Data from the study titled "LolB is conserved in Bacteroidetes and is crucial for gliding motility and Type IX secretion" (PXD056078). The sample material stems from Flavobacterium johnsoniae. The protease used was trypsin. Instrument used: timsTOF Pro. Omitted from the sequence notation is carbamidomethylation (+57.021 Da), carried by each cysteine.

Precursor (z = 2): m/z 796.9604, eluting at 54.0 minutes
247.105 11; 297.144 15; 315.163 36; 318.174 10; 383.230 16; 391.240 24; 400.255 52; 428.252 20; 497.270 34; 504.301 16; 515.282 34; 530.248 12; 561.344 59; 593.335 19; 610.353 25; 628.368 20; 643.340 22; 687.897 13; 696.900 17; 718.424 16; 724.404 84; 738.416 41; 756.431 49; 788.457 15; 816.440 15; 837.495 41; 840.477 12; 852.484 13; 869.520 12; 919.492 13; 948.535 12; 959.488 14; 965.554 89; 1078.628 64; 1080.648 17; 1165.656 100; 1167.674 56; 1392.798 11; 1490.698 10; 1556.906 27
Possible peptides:
* LSNLSLQLYGIMLK	0.99
Monoisotopic mass: 1591.9008 Da
Explained intensity: 74%
Cleavages seen: 9 of 13
Observed mass: 1591.906 Da
Order taken from the database: L1-S2, G10-I11, M12-K14
Fragment annotation:
247.105 11 "none"; 297.144 15 "none"; 315.163 36 "b3"; 318.174 10 "none"; 383.230 16 "none"; 391.240 24 "y3"; 400.255 52 "a4"; 428.252 20 "b4"; 497.270 34 "b5-H2O"; 504.301 16 "none"; 515.282 34 "b5"; 530.248 12 "none"; 561.344 59 "y5"; 593.335 19 "none"; 610.353 25 "b6-H2O"; 628.368 20 "b6"; 643.340 22 "none"; 687.897 13 "y12-H2O++"; 696.900 17 "y12++"; 718.424 16 "none"; 724.404 84 "y6"; 738.416 41 "b7-H2O"; 756.431 49 "b7"; 788.457 15 "parent-NH3++"; 816.440 15 "none"; 837.495 41 "y7"; 840.477 12 "none"; 852.484 13 "b8-NH3"; 869.520 12 "b8"; 919.492 13 "none"; 948.535 12 "y8-NH3"; 959.488 14 "none"; 965.554 89 "y8"; 1078.628 64 "y9"; 1080.648 17 "none"; 1165.656 100 "y10"; 1167.674 56 "none"; 1392.798 11 "y12"; 1490.698 10 "none"; 1556.906 27 "none"